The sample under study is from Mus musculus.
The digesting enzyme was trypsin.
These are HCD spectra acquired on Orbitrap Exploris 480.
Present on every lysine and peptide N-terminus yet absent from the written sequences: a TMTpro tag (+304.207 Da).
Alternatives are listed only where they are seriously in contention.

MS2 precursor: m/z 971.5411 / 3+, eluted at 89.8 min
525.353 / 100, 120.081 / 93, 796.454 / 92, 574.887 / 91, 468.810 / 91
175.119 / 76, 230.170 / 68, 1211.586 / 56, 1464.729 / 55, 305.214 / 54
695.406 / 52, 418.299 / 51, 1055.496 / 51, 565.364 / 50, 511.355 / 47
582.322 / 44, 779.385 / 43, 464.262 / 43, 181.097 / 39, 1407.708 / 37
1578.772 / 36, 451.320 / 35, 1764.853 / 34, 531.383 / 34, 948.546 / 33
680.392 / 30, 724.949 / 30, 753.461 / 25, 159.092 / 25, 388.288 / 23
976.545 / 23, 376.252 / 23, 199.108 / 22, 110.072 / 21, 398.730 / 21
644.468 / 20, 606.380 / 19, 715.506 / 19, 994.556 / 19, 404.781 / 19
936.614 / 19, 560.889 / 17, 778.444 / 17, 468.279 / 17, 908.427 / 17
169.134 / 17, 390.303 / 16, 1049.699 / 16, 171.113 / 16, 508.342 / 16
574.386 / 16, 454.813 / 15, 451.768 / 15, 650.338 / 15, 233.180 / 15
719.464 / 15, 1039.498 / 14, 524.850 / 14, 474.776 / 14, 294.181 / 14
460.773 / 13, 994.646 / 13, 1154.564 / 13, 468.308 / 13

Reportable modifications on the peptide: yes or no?
Modifications to report: none.

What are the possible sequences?
AKQIVWNGPVGVFEWEAFAR
How sure: very strong

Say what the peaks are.
ion	m/z
y1 +R	175.12
y4 +AFA	464.26
y6 +WE	779.39
y7 +E	908.43
y8 +F	1055.50
y9 +V	1154.56
y10 +G	1211.59
y12 +PV	1407.71
y13 +G	1464.73
y14 +N	1578.77
y15 +W	1764.85
b1 +A	376.25
b2^2+ +K	404.78
b3 +Q	936.61
b3^2+	468.81
b4 +I	1049.70
b4^2+	525.35
b5^2+ +V	574.89
b7^2+ +WN	724.95
b8^2+ +G	753.46
imm. F	120.08
imm. W	159.09
intact tag	305.21

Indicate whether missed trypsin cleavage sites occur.
The number of missed sites is 1: after K2.